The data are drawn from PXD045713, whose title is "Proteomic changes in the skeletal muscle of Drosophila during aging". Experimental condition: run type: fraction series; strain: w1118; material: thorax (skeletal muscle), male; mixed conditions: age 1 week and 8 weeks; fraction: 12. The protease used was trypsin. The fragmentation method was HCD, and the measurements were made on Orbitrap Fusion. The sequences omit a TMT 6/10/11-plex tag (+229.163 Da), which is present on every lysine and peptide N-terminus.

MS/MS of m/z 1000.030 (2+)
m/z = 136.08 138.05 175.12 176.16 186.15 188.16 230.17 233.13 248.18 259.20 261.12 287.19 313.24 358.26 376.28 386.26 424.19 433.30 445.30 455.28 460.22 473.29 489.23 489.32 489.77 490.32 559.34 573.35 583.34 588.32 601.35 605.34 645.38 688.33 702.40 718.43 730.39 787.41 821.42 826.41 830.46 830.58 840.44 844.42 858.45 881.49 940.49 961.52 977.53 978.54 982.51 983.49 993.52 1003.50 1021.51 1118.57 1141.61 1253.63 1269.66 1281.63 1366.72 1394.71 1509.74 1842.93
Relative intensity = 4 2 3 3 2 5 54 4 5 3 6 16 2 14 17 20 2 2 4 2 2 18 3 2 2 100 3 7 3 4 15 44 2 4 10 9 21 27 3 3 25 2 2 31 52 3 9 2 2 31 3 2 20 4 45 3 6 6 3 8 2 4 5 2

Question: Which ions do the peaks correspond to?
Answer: 376.28 is y1 | 490.32 is y2 | 605.34 is y3 | 718.43 is y4 | 881.49 is y5 | 978.54 is y6 | 1141.61 is y7 | 1269.66 is y9 | 287.19 is b1 | 386.26 is b2 | 473.29 is b3 | 601.35 is b4 | 730.39 is b5 | 787.41 is b6 | 858.45 is b7 | 1021.51 is b8 | 1118.57 is b9 | 1281.63 is b10 | 1394.71 is b11 | 1509.74 is b12 | 588.32 is y3-NH3 | 961.52 is y6-NH3 | 455.28 is b3-H2O | 583.34 is b4-H2O | 840.44 is b7-H2O | 1003.50 is b8-H2O | 259.20 is a1 | 358.26 is a2 | 445.30 is a3 | 573.35 is a4 | 702.40 is a5 | 830.46 is a7 | 993.52 is a8 | 1253.63 is a10 | 1366.72 is a11 | 233.13 is internal-YP-CO | 261.12 is internal-YP | 424.19 is internal-YPY | 489.23 is internal-PYID | 136.08 is immonium Y | 230.17 is tag ion

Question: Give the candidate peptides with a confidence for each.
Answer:
* GVSQEGAYPYIDNK (confidence 0.99)

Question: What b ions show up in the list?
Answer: b1, b2, b3, b4, b5, b6, b7, b8, b9, b10, b11 and b12.

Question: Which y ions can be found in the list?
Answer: y1, y2, y3, y4, y5, y6, y7 and y9.

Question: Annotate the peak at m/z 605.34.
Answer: m/z 605.34 represents y3, namely the last 3 residues (DNK), charge 1+.

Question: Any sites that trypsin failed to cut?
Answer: Zero.